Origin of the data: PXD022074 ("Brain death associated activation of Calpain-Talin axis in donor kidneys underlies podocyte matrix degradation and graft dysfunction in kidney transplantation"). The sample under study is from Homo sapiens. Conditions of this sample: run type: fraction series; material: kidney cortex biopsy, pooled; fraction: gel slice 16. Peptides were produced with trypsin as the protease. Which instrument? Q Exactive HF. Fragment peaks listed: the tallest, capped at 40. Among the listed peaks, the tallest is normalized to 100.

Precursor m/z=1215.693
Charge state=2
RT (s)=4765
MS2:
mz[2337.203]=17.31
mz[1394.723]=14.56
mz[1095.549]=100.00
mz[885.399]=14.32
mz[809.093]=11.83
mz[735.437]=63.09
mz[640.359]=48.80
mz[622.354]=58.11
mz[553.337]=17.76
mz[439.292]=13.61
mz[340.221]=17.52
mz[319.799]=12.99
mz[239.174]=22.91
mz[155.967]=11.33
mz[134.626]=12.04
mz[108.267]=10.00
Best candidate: [Delta:H(2)C(2)]-IVTVNSILGIISVPLSIGYC[Carbamidomethyl]ASK
Est. probability: 40%
Close rivals: something else (confidence 60%)
Peaks accounted for: 239.174 -> b2 | 340.221 -> b3 | 439.292 -> b4 | 553.337 -> b5 | 622.354 -> b6-H2O | 640.359 -> b6 | 735.437 -> b7-H2O | 885.399 -> y8 | 1095.549 -> y10 | 1394.723 -> y13